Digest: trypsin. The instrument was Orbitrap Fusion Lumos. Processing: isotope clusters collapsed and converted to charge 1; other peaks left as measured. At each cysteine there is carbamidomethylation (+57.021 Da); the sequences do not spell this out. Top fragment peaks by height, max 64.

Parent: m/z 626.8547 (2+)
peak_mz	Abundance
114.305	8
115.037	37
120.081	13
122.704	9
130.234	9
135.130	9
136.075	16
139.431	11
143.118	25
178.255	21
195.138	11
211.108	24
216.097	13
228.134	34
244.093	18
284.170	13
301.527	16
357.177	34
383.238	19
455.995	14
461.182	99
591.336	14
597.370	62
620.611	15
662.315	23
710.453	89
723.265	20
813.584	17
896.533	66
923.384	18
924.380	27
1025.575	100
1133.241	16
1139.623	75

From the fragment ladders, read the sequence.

Neutral mass 1251.695 Da (precursor m/z 626.8547, 2+).

y series from the C-terminal end, starting value H2O + H+ (19.018):
y2 284.170: +265.152 = possibly H + K
y3 383.238: +99.068 = V
y5 597.370: +214.132 = possibly L/I + T
y6 710.453: +113.083 = L/I
y7 896.533: +186.080 = W
y8 1025.575: +129.042 = E
y9 1139.623: +114.048 = N
Remaining mass between the last y ion and MH+: 113.08 = L/I

b ladder, read from the N-terminal end, beginning with a proton (1.007):
b2 228.134: +227.127 = possibly A + R, or L/I + N, or Q + V
b3 357.177: +129.043 = E

Result: LNEWL(214.132 Da)V(265.152 Da), incomplete where a mass is shown. L stands for leucine or isoleucine, which have the same mass.

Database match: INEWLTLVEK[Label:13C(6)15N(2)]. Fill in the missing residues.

214.132 Da is TL, whose residues add up to 214.132.
265.152 Da is EK[Label:13C(6)15N(2)], whose residues add up to 265.152.
The peptide's calculated mass is 1251.695 Da.

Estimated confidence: 0.99
Peak assignments:
1025.575: y8
710.453: y6
1139.623: y9
896.533: y7
597.370: y5
357.177: b3
228.134: b2
211.108: b2-NH3
383.238: y3
244.093: NE internal
284.170: y2
216.097: NE-CO internal